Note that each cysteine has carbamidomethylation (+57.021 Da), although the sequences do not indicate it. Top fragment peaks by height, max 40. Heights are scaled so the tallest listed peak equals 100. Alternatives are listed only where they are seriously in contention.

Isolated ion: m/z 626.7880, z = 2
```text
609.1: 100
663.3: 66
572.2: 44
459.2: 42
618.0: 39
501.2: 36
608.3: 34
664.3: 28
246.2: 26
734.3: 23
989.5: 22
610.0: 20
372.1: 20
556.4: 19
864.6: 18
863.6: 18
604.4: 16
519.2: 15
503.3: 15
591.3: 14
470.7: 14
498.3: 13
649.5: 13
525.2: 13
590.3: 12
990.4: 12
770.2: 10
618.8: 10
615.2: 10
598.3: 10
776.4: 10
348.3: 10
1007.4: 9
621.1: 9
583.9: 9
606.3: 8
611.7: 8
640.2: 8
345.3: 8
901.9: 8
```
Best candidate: ELM(ox)EAGM(ox)NVAR, probability 0.99
Chemical formula: C49H85N15O19S2
Monoisotopic mass: 1251.5588 Da
Mass error: +2.1 ppm
Cleavages seen: 7 of 10
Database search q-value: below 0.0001
Source protein: Pyruvate kinase (L860_01990, A0A9X5LWA9)
Protein positions: 3-13
Taxon: Cutibacterium granulosum
Annotation:
246.2	y2
345.3	y3
372.1	b3-18
459.2	y4
501.2	b4-18
519.2	b4
572.2	b5-18
590.3	b5
606.3	y5
618.0	prec-18(2+)
663.3	y6
664.3	y6 M+1
734.3	y7
776.4	b7-18
863.6	y8
989.5	b9-18
1007.4	b9

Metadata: Taxon: Cutibacterium granulosum DSM 20700. Protease: trypsin. Instrument used: Orbitrap Fusion Lumos. Fragmentation used: CID. Fragment tolerance: 0.5 m/z.